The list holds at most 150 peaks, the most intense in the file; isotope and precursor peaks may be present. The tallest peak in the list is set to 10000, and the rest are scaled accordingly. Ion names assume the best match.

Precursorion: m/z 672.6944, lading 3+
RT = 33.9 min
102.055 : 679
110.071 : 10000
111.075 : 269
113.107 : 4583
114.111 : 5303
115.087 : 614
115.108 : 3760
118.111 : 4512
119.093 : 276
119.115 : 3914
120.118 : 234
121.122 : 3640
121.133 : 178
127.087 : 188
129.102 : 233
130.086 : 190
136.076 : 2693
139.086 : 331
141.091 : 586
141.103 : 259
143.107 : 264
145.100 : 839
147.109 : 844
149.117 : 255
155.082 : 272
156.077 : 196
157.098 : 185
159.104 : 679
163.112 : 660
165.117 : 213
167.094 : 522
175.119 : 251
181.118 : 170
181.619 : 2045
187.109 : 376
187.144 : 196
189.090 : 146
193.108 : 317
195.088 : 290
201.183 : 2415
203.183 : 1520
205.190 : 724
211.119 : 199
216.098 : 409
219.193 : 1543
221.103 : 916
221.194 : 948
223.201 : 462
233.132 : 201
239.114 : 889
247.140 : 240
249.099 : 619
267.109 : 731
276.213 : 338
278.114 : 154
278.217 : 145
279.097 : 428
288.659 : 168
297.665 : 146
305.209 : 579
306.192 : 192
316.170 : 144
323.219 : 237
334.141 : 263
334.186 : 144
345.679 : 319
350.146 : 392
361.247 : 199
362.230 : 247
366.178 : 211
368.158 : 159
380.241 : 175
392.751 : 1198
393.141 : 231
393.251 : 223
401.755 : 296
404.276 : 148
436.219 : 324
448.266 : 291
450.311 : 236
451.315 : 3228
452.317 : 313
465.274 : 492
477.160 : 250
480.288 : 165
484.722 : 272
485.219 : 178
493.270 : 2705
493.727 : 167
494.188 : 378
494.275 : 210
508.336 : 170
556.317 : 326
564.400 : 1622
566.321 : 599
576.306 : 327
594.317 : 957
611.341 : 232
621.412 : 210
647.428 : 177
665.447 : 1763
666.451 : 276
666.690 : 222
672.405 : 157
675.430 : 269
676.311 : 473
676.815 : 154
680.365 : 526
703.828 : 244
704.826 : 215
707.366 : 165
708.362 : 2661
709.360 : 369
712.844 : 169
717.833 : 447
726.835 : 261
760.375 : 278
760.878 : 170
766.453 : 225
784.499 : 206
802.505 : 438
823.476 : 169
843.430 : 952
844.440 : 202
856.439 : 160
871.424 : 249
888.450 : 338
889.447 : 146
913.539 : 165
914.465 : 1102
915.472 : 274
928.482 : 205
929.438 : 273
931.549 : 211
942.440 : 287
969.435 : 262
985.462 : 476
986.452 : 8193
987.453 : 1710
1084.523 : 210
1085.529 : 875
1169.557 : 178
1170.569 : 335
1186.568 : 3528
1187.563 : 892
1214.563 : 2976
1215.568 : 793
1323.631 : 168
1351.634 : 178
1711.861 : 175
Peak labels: y1 451.315; y2 564.400; y3 665.447; y4 802.505; y4^2 401.755; y5 931.549; b1 493.270; b2 594.317; b3 708.362; b4 871.424; b5 986.452; b6 1085.529; b7 1214.563; b8 1351.634; b8^2 676.311; b9^2 726.835; y3-H2O 647.428; y4-H2O 784.499; y4-H2O^2 392.751; y5-H2O 913.539; b2-H2O 576.306; b5-NH3 969.435; b9-H2O^2 717.833; a1 465.274; a2 566.321; a3 680.365; a4 843.430; a7 1186.568; a8 1323.631; precursor-H2O^3 666.690; int. HT-CO 211.119; int. TN 216.098; int. HT-H2O 221.103; int. HT 239.114; int. EH-H2O 249.099; int. EH 267.109; int. NY 278.114; int. YD 279.097; int. VEH 366.178; int. NYD 393.141; int. TNYD 494.188; imm(E) 102.055; imm(H) 110.071; imm(Y) 136.076; whole tag 305.209; reporter ion 113.107; reporter ion 114.111; reporter ion 115.108; reporter ion 118.111; reporter ion 119.115; reporter ion 120.118; reporter ion 121.122; imm(H) M+1 111.075; y4-H2O^2 M+1 393.251; y1 M+1 452.317; b1 M+1 494.275; y3 M+1 666.451; b8^2 M+1 676.815; b3 M+1 709.360; a4 M+1 844.440; b5 M+1 987.453; a7 M+1 1187.563; b7 M+1 1215.568
Putative IDs:
* [+304.2054]-M[+57.0215]TNYDVEHTIK[+304.2054]: 0.90
Formula: C74[13C]14H142N22[15N]2O27S
Calculated mass: 2015.0607 Da
Matched intensity: 73%
Bond coverage: 10 of 10
Residues the ladder does not order: none

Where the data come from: Species sampled: Capra hircus. The sample: strain: Anhui white goat; material: ovary; itraq mix: prepubertal and pubertal ovaries. Proteins were subjected to digestion with trypsin. The data come from Q Exactive HF.